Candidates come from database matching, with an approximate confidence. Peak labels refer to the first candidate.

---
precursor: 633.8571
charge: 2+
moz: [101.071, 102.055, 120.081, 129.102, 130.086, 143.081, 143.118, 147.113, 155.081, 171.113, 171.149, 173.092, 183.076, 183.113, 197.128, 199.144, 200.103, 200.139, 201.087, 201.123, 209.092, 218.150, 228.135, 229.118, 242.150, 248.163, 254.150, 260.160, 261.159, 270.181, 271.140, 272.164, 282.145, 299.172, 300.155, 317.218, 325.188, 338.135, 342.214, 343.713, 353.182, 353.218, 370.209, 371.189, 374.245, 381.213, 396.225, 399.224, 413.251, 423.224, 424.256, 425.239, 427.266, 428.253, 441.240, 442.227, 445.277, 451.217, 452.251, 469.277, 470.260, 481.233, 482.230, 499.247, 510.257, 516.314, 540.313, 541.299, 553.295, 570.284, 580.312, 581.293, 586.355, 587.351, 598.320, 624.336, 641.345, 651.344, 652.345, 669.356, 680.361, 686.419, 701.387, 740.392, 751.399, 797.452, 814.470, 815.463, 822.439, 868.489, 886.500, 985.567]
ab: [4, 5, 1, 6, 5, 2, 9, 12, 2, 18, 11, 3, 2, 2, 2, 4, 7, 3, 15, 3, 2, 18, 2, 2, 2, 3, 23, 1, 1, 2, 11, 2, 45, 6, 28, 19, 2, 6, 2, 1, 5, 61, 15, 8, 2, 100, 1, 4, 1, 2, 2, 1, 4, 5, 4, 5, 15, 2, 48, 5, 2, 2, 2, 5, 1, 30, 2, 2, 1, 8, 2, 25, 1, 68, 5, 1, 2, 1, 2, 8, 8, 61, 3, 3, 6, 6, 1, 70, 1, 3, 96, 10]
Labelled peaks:
y1 +K 147.113
y2 +A 218.150
y3 +V 317.218
y4 +Q 445.277
y5 +A 516.314
y6 +A 587.351
y7 +V 686.419
y7^2+ 343.713
y8 +E 815.463
y9 +A 886.500
y10 +V 985.567
b2 +[-17.0265]-QA 183.076
b3 +V 282.145
b4 +V 381.213
b5 +A 452.251
b6 +E 581.293
b7 +V 680.361
b8 +A 751.399
b9 +A 822.439
y1-18 129.102
y1-17 130.086
y2-18 200.139
y2-17 201.123
y4-18 427.266
y4-17 428.253
y8-18 797.452
y9-18 868.489
a2 155.081
a3 254.150
a4 353.218
a5 424.256
a6 553.295
int. AA 143.081
int. AV-28 143.118
int. AV 171.113
int. VV-28 171.149
int. AE-28 173.092
int. VV 199.144
int. AQ 200.103
int. AE 201.087
int. QV 228.135
int. EV 229.118
int. VAA 242.150
int. AVV 270.181
int. AAQ 271.140
int. AQV 299.172
int. VAE 300.155
int. VAAQ 370.209
int. VVAE 399.224
imm. Q 101.071
imm. E 102.055
Possible sequences: {"[-17.0265]-QAVVAEVAAQVAK": "99%"}
Mods: cyclisation to pyroglutamate on the N-terminus | Chemical formula: C56H95N15O18 | Error: +1.3 ppm | Matched intensity: 89% | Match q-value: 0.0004 | From protein: Large ribosomal subunit protein uL10 (rplJ, Q2SU17) | Protein's organism: Burkholderia thailandensis | Precursor neutral mass: 1265.700 Da

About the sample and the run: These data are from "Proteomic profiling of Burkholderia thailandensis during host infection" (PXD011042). Organisms in this study: Homo sapiens and Burkholderia thailandensis. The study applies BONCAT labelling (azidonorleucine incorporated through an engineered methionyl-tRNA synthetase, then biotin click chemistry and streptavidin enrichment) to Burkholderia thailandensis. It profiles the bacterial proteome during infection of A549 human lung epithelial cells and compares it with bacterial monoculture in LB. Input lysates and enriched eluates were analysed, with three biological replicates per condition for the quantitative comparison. Experimental condition: extract: total lysate (input); fraction: gel band 10. enzyme=trypsin. Mass spectrometer used: Q Exactive.